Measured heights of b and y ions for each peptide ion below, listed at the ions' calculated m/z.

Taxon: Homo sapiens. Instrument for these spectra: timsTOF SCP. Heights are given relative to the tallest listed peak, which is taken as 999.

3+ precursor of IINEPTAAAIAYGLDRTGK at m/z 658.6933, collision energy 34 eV
341.22	272	b3
461.28	216	y4
470.26	688	b4
576.31	322	y5
618.34	228	y12^2+
746.42	366	y7
752.91	999	y15^2+
817.43	377	y16^2+
874.45	394	y17^2+
881.47	200	b9
909.48	272	y8
930.99	500	y18^2+
980.52	333	y9
1093.60	294	y10
1164.64	216	y11
1235.67	55	y12

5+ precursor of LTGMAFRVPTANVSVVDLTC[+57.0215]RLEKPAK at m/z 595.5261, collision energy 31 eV
315.20	766	y3
443.30	406	y4
501.28	270	y8^2+
537.79	856	b10^2+
608.35	458	y10^2+
665.86	668	y11^2+
715.40	571	y12^2+
764.93	579	y13^2+
808.45	999	y14^2+
841.53	173	y7
876.48	548	b8
1074.58	390	b10
1145.61	556	b11

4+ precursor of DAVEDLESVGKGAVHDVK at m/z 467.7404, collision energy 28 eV
361.21	276	y3
530.21	149	b5
548.81	999	y11^2+
669.87	304	y13^2+
725.39	459	y7
727.39	413	y14^2+
1096.61	195	y11

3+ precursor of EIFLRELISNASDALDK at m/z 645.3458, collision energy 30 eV
446.26	477	y4
561.29	999	y5
643.86	443	b11^2+
648.32	687	y6
659.39	284	b5
716.38	307	y13^2+
719.36	500	y7
772.92	505	y14^2+
788.43	244	b6
833.40	250	y8
846.45	449	y15^2+
901.51	233	b7
920.43	301	y9
1014.60	641	b8
1033.52	488	y10

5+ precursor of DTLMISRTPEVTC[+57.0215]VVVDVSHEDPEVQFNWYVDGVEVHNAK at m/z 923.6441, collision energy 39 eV
330.17	601	b3
349.19	560	y6^2+
461.21	244	b4
469.25	374	y4
484.74	999	y9^2+
574.29	666	b5
661.32	374	b6
672.85	341	b12^2+
853.45	641	y8
901.46	544	b16^2+
918.47	552	b8
968.48	479	y9
1067.55	187	y10
1144.57	788	b10
1230.61	552	y11

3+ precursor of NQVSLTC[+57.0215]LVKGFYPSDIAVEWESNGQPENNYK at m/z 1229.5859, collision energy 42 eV
764.36	907	y6
1047.04	946	b19^2+
1143.62	631	b10
1269.12	999	b22^2+
1272.57	762	y22^2+
1279.55	315	y11
1462.20	631	b26^2+

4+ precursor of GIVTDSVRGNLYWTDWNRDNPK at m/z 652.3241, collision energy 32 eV
371.23	372	b4
465.23	999	y7^2+
666.31	186	y10^2+
804.38	62	y12^2+
929.46	589	y7

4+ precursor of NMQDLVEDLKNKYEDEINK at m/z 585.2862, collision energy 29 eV
489.18	528	b4
576.78	560	y9^2+
593.79	999	b10^2+
602.26	658	b5
618.31	804	y5
640.83	487	y10^2+
747.35	390	y6
754.88	560	y12^2+
819.40	690	y13^2+
868.94	471	y14^2+
910.42	520	y7
925.48	268	y15^2+
1152.55	81	y9

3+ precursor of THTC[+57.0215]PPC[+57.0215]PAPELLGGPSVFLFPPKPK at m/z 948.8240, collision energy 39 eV
500.19	508	b4
511.71	999	b9^2+
566.37	197	y5
681.30	925	b12^2+
685.90	704	y13^2+
713.43	524	y6
737.84	647	b13^2+
826.52	524	y7
912.03	655	y17^2+
973.59	336	y8
1009.98	606	b19^2+
1173.14	549	y22^2+

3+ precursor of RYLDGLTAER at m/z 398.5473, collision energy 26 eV
304.16	377	y2
320.17	730	b2
375.20	999	y3
410.22	653	b7^2+
433.26	507	b3
476.25	945	y4
548.28	768	b4
605.30	622	b5
646.35	369	y6
718.39	261	b6

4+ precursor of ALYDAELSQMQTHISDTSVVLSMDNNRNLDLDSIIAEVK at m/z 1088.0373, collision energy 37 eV
375.22	408	y3
463.22	846	b4
534.26	671	b5
663.30	408	b6
800.44	635	y14^2+
801.39	445	b14^2+
874.49	277	y8
914.97	999	y16^2+
980.49	233	y17^2+
996.45	839	b18^2+
1024.01	438	y18^2+
1095.52	365	b20^2+
1152.06	853	b21^2+
1195.58	438	b22^2+
1223.14	583	y22^2+
1329.73	197	y12

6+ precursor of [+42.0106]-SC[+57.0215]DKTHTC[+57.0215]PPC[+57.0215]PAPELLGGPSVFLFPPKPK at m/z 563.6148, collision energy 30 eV
244.17	452	y2
283.69	999	y5^2+
469.31	328	y4
516.70	933	b8^2+
566.37	613	y5
685.90	452	y13^2+
693.77	642	b11^2+
713.43	387	y6
777.81	481	b13^2+
973.59	160	y8
1032.39	817	b8